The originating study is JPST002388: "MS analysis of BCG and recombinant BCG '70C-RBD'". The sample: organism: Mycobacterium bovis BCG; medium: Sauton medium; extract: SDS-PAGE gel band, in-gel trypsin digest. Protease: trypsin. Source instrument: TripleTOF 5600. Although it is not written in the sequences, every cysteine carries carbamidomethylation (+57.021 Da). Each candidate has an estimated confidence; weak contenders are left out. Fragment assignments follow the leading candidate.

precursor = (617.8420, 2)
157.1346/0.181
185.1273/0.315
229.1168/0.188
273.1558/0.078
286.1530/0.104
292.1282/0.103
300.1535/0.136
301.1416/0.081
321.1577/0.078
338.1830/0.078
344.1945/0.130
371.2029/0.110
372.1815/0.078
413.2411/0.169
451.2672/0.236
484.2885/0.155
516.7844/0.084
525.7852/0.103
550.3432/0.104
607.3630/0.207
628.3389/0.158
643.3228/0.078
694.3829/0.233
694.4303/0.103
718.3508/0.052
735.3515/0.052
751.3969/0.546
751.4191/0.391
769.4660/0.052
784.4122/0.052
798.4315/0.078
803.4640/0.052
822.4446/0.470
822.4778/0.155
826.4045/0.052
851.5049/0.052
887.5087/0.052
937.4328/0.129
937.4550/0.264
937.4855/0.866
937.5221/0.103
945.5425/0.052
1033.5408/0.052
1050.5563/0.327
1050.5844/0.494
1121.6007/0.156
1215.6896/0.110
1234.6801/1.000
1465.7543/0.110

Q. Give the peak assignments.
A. y2 +YR (338.1830); y3 +L (451.2672); y4 +V (550.3432); y5 +G (607.3630); y6 +S (694.3829); y7 +G (751.4191); y8 +A (822.4446); y9 +D (937.4855); y10 +L (1050.5563); y10++ (525.7852); y11 +A (1121.6007); b2 +LA (185.1273); b4 +LD (413.2411); b7 +AGS (628.3389); b9 +GV (784.4122); y2-NH3 (321.1577); y10-NH3 (1033.5408); y10-H2O++ (516.7844); a2 (157.1346); precursor (1234.6801)

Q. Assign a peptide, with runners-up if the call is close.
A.
* LALDAGSGVLYR - 0.99

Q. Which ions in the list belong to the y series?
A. y2, y3, y4, y5, y6, y7, y8, y9, y10 and y11.

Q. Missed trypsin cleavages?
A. Missed cleavages: none.